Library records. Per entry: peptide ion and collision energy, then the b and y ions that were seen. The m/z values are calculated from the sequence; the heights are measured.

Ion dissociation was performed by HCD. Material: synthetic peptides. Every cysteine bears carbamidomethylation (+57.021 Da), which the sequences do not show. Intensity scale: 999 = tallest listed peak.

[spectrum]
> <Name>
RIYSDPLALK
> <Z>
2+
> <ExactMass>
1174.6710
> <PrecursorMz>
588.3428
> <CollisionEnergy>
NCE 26
#Product m/z	Relative intensity	ion
635.315	999	b5
541.371	753	y5
916.489	356	b8
1029.573	194	b9
260.197	165	y2
845.452	119	b7
458.748	101	b8^2+
331.234	92	y3
423.229	75	b7^2+
366.687	74	b6^2+
732.367	56	b6
515.290	16	b9^2+
1019.577	14	y9
906.493	10	y8
444.318	5	y4
743.430	5	y7
520.288	4	b4
656.398	3	y6
270.192	3	b2

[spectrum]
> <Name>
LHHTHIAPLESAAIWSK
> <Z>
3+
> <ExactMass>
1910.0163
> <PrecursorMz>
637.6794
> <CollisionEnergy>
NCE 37
#Product m/z	Relative intensity	ion
251.150	999	b2
420.224	969	y3
626.316	764	b5
234.145	539	y2
810.437	484	b7
313.662	482	b5^2+
891.457	470	y8
762.414	452	y7
370.204	450	b6^2+
388.209	369	b3
147.113	354	y1
489.257	349	b4
1101.594	331	y10
1004.541	315	y9
533.308	307	y4
739.400	291	b6
405.722	284	b7^2+
551.301	280	y10^2+
604.345	277	y5
454.248	245	b8^2+
675.382	197	y6
1172.631	64	y11
575.312	60	b10^2+
618.828	53	b11^2+
510.791	50	b9^2+

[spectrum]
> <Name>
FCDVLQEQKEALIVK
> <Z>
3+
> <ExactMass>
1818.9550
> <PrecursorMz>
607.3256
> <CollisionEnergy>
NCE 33
#Product m/z	Relative intensity	ion
147.113	999	y1
756.935	935	y13^2+
649.888	746	y11^2+
246.181	698	y2
836.951	664	y14^2+
423.133	448	b3
699.422	429	y12^2+
308.106	420	b2
1057.625	351	y9
593.346	317	y10^2+
800.524	219	y7
1185.684	214	y10
928.583	201	y8
672.429	177	y6
359.265	175	y3
1298.768	123	y11
543.386	111	y5
522.202	100	b4
635.286	77	b5
472.349	73	y4
1348.620	60	b11

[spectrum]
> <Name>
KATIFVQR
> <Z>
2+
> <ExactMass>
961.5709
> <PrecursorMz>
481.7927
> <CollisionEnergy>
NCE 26
#Product m/z	Relative intensity	ion
763.446	999	y6
834.483	940	y7
549.314	470	y4
662.398	247	y5
200.139	193	b2
402.246	99	y3
175.119	80	y1
414.271	63	b4
303.178	52	y2
301.187	46	b3
561.340	30	b5
660.408	17	b6
788.466	14	b7

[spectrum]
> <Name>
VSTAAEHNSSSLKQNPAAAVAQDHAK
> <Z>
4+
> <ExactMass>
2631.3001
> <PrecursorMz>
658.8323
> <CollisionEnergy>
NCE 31
#Product m/z	Relative intensity	ion
669.331	999	y6
910.474	766	y9
839.437	600	y8
777.879	567	b15^2+
768.400	473	y7
187.108	434	b2
1078.564	372	y11
355.209	367	y3
598.294	218	y5
470.236	189	y4
897.442	183	b18^2+
932.961	170	b19^2+
539.786	147	y11^2+
758.712	128	y22^3+
845.085	120	y25^3+
968.995	119	y19^2+
816.074	117	y24^3+
551.273	117	b16^3+
335.169	116	y6^2+
782.391	104	y23^3+
1192.607	102	y12
981.511	102	y10
384.704	98	y7^2+
147.113	95	y1
622.310	92	b19^3+
218.150	61	y2
518.922	60	b15^3+